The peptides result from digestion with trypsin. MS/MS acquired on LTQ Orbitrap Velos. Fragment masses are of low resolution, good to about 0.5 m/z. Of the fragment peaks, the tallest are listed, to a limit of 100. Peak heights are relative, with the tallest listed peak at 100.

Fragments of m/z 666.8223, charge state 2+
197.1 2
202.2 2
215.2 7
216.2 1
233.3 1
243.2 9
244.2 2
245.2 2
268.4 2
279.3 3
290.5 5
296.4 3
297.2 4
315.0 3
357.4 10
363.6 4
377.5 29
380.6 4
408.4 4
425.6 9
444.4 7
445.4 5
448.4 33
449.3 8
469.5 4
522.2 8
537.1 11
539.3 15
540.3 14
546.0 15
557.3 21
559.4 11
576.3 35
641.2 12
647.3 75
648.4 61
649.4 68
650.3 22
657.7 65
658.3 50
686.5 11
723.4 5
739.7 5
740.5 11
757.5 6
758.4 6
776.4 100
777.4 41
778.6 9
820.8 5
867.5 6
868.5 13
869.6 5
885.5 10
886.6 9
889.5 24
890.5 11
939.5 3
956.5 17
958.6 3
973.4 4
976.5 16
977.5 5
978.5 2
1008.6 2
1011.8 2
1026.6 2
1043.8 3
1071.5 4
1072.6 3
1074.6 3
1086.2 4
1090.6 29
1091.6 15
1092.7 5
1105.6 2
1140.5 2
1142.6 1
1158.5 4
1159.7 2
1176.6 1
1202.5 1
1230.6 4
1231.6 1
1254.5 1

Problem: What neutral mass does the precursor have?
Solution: In daltons, 1331.630, from (m/z − 1.00728) × 2.

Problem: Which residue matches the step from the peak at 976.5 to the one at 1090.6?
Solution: Observed 114.1, residue mass 114.0, matched to asparagine (N).

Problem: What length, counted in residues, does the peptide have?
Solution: Residues: 12.

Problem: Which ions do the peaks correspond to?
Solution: {"y4": 448.4, "y5 +Q": 576.3, "y6 +A": 647.3, "y7 +E": 776.4, "y8 +L": 889.5, "y9 +S": 976.5, "y10 +N": 1090.6, "y10^2": 546.0, "b2 +LE": 243.2, "b5 +NSL": 557.3, "b6 +E": 686.5, "b7 +A": 757.5, "b8 +Q": 885.5, "b9 +A": 956.5, "b11 +SD": 1158.5, "y9-H2O": 958.6, "b5-H2O": 539.3, "b7-NH3": 740.5, "b8-H2O": 867.5, "b8-NH3": 868.5, "b9-NH3": 939.5, "b10-NH3": 1026.6, "b11-H2O": 1140.5, "a2": 215.2, "prec-H2O^2": 657.7, "y4+i": 449.3, "y7+i": 777.4, "b8-NH3+i": 869.6, "y8+i": 890.5, "y9+i": 977.5, "y10+i": 1091.6, "b11+i": 1159.7}

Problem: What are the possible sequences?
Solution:
- LENSLEAQASDR [0.99]